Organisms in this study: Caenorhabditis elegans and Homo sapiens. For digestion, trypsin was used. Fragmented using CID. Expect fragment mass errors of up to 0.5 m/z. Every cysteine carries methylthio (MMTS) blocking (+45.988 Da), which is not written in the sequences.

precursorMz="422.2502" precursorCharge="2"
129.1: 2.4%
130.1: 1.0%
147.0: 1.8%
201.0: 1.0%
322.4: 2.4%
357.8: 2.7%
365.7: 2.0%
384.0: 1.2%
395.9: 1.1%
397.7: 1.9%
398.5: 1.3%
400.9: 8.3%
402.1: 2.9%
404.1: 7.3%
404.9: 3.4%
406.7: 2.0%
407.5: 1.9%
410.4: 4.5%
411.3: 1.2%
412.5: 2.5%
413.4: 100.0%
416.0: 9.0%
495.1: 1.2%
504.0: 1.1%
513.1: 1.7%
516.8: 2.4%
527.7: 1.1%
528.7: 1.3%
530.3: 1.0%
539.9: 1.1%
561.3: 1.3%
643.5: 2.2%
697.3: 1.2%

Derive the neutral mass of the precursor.
It is 842.486 Da, since (m/z − 1.00728) × 2 gives that value.

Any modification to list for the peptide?
Nope.

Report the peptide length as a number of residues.
The peptide has 8 residues.

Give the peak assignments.
643.5 → y(6)
322.4 → y(6)²⁺
357.8 → y(7)²⁺ +A
129.1 → y(1)-H2O
413.4 → precursor-H2O²⁺

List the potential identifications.
EALKAPSK
Posterior probability: 0.99

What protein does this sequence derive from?
Large ribosomal subunit protein eL27 (rpl-27, P91914, Caenorhabditis elegans), residues 99 to 106.

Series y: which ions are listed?
y6 and y7.

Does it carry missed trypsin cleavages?
After K4; 1 in total.